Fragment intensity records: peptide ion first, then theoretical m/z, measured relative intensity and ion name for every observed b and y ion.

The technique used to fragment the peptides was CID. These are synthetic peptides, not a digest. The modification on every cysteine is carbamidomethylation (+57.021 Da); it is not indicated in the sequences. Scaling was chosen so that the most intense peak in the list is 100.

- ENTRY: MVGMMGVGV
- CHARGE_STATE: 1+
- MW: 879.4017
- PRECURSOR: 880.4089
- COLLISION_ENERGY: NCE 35
Peak;mz;RA;Annotation
1;288.138;3.0;b3
2;419.178;6.0;b4
3;462.238;10.0;y5
4;550.219;12.0;b5
5;593.279;4.0;y6
6;607.240;22.0;b6
7;650.300;13.0;y7
8;706.308;100.0;b7
9;749.368;2.0;y8
10;763.330;23.0;b8

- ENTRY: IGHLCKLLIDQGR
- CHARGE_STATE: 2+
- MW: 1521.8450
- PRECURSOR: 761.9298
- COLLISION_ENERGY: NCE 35
Peak;mz;RA;Annotation
1;232.140;1.0;y2
2;308.172;30.0;b3
3;360.199;100.0;y3
4;411.736;1.0;b7 2+
5;421.256;20.0;b4
6;468.278;4.0;b8 2+
7;475.226;35.0;y4
8;581.286;24.0;b5
9;582.334;7.0;b10 2+
10;588.310;34.0;y5
11;608.348;14.0;y10 2+
12;646.363;5.0;b11 2+
13;676.877;61.0;y11 2+
14;701.394;56.0;y6
15;705.388;42.0;y12 2+
16;709.381;27.0;b6
17;814.478;53.0;y7
18;822.465;20.0;b7
19;935.549;29.0;b8
20;942.573;37.0;y8
21;1048.634;36.0;b9
22;1102.604;80.0;y9
23;1163.661;90.0;b10
24;1215.688;33.0;y10
25;1291.719;5.0;b11
26;1348.741;6.0;b12

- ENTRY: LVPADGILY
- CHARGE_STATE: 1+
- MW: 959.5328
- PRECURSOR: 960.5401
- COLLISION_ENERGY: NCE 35
Peak;mz;RA;Annotation
1;496.277;6.0;b5
2;553.298;2.0;b6
3;666.382;24.0;b7
4;748.388;100.0;y7
5;779.466;30.0;b8

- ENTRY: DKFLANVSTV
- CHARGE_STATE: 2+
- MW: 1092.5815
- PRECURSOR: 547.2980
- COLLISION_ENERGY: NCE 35
Peak;mz;RA;Annotation
1;219.134;18.9;y2
2;244.129;8.1;b2
3;288.163;16.2;b5 2+
4;306.166;43.2;y3
5;391.198;5.4;b3
6;394.719;5.4;b7 2+
7;405.234;21.6;y4
8;488.759;21.6;b9 2+
9;489.785;8.1;y9 2+
10;504.282;81.1;b4
11;519.277;51.4;y5
12;575.319;62.2;b5
13;590.314;64.8;y6
14;689.362;35.1;b6
15;703.398;8.1;y7
16;788.430;100.0;b7
17;850.467;21.6;y8
18;875.462;29.7;b8
19;976.510;27.0;b9

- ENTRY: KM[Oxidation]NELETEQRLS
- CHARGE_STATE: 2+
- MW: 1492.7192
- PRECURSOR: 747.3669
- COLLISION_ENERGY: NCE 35
Peak;mz;RA;Annotation
1;375.235;12.5;y3
2;503.294;62.5;y4
3;632.336;31.2;y5
4;638.304;37.5;b10 2+
5;683.319;18.8;y11 2+
6;694.846;100.0;b11 2+
7;733.384;68.8;y6
8;761.350;12.5;b6
9;862.398;62.5;b7
10;975.511;68.8;y8
11;991.440;31.2;b8
12;1104.553;12.5;y9
13;1218.596;50.0;y10
14;1365.631;31.2;y11

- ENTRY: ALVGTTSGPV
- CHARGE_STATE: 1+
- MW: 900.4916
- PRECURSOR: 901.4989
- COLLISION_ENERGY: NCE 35
Peak;mz;RA;Annotation
1;272.160;6.5;y3
2;341.218;4.8;b4
3;359.193;8.1;y4
4;442.266;11.3;b5
5;460.240;25.8;y5
6;543.314;22.6;b6
7;561.288;12.9;y6
8;618.309;64.5;y7
9;630.346;41.9;b7
10;687.367;74.2;b8
11;717.378;100.0;y8
12;784.420;22.6;b9
13;830.462;4.8;y9